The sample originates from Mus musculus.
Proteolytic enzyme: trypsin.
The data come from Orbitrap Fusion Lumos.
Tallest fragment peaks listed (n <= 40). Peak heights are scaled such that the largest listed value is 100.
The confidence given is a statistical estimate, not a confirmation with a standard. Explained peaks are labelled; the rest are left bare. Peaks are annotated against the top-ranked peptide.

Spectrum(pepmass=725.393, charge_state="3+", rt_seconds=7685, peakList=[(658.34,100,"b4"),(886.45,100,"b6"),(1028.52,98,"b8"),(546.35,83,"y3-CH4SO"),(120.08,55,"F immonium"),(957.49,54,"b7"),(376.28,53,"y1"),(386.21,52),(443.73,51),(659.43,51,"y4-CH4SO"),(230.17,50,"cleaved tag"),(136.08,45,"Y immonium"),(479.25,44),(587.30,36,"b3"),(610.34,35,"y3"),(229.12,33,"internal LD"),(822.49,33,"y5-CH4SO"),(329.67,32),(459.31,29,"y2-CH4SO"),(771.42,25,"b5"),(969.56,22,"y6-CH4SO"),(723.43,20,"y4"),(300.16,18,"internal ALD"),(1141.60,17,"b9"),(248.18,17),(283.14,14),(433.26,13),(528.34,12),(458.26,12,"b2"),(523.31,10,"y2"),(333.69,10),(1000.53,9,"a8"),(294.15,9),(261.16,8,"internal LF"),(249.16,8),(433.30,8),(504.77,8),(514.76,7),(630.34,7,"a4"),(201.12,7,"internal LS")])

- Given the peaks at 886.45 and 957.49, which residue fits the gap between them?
  The difference is 71.04, which corresponds to alanine (A), residue mass 71.04.

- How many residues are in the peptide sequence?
  A total of 15 residues.

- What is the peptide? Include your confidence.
  [TMT6plex]-NNEALDAALFYLSM[Oxidation]K[TMT6plex] (0.99)